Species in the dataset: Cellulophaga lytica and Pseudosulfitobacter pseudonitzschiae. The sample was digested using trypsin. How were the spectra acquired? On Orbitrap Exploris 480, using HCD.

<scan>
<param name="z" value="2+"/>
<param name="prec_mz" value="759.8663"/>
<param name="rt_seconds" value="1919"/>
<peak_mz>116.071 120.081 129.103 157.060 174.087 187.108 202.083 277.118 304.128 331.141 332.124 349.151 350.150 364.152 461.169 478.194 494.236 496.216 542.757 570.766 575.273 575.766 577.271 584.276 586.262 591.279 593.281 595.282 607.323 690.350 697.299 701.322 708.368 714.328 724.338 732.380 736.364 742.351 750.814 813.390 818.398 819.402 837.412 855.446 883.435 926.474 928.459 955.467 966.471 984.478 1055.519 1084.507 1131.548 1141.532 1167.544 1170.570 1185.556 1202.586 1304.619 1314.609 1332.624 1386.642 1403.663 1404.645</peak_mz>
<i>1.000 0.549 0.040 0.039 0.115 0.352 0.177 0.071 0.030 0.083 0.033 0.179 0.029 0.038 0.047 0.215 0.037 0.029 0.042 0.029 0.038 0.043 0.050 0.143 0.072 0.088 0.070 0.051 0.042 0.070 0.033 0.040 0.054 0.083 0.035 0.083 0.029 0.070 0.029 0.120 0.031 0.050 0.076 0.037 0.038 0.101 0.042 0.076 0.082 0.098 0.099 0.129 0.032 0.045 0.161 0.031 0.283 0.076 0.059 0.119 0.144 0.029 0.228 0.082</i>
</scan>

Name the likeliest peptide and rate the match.
NSFEIVQHETFAP
Match probability: 99%
Not ruled out: none in contention

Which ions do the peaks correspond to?
116.071 y1
120.081 immonium F
174.087 a2
187.108 y2
202.083 b2
277.118 int FE
331.141 b3-H2O
332.124 b3-NH3
349.151 b3
364.152 int SFE
461.169 b4-NH3
478.194 b4
494.236 int VQHE
496.216 int QHET
542.757 b9²⁺
584.276 b10-H2O²⁺
591.279 b5
593.281 b10²⁺
690.350 b6
701.322 y6
818.398 b7
928.459 y8
955.467 b8
1084.507 b9
1167.544 b10-H2O
1170.570 y10
1185.556 b10
1314.609 b11-H2O
1332.624 b11
1386.642 b12-NH3
1403.663 b12